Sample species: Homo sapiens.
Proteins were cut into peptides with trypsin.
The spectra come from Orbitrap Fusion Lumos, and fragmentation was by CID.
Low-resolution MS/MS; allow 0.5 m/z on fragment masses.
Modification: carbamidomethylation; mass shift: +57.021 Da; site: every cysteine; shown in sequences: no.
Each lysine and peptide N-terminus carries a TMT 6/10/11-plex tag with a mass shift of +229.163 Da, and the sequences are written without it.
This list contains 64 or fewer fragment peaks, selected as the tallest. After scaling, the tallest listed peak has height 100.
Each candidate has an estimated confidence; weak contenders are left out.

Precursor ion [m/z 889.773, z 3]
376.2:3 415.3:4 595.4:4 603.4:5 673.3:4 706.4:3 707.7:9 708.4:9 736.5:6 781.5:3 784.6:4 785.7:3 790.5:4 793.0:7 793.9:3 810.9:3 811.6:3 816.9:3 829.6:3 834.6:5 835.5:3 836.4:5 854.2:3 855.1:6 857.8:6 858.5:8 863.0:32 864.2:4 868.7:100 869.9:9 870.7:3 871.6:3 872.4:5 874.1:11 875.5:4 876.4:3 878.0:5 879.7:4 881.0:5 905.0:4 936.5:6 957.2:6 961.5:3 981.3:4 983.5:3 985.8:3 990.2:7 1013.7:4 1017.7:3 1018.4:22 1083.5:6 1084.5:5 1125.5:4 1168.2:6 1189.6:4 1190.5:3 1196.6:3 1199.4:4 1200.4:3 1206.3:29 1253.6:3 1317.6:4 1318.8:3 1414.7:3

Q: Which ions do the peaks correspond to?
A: y6 at 706.4; y8 at 936.5; y9 at 1083.5; y11 at 1317.6; y12 at 1414.7; y12²⁺ at 707.7; y13²⁺ at 736.5; b5 at 673.3; b6 at 836.4; b7 at 983.5; b9 at 1196.6; b10 at 1253.6; b13²⁺ at 793.0; y9 iso1 at 1084.5; y11 iso1 at 1318.8

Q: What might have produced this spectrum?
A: GSEGLYM(+15.99)VNGPPHFTESTVFPR
Confidence: very high